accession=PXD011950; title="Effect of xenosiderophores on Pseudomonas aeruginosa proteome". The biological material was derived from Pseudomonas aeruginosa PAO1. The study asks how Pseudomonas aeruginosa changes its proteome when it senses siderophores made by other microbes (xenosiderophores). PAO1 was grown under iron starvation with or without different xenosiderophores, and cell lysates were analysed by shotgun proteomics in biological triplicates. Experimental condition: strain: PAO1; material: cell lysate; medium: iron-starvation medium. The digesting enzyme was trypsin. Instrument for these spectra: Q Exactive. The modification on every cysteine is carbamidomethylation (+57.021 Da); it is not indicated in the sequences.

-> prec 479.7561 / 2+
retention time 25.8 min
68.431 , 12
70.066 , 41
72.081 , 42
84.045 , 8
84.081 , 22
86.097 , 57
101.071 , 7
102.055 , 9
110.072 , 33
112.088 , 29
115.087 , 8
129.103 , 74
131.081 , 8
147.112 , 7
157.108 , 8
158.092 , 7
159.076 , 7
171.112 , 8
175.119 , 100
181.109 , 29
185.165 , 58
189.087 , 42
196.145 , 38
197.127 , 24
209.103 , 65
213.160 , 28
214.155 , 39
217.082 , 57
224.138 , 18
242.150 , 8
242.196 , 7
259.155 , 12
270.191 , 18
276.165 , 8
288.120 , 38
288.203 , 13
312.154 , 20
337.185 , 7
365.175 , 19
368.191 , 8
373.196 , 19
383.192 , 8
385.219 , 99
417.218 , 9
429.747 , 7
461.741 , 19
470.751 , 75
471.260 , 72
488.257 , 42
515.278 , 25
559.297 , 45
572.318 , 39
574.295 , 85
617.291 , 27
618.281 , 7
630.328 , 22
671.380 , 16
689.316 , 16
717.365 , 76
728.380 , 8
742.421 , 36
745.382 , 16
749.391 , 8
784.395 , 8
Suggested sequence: QLSAAANQR
Conf.: very high
Mass error: -1.6 ppm; Share of listed intensity explained: 36%; Source protein: Glycosyltransferase (PA5455, Q9HTB5); Location: 493-501; Protein's organism: Pseudomonas aeruginosa
Peaks accounted for: Q-NH3 immonium (84.05); L/I immonium (86.10); a1 (101.07); R-NH3 immonium (112.09); y1-H2O (157.11); y1-NH3 (158.09); y1 (175.12); a2 (214.16); b2-H2O (224.14); b2 (242.15); b3-NH3 (312.15); b4-NH3 (383.19); y3 (417.22); prec-H2O^2 (470.75); b5 (471.26); y4 (488.26); y5 (559.30); y6 (630.33); y7 (717.37); b8 (784.40)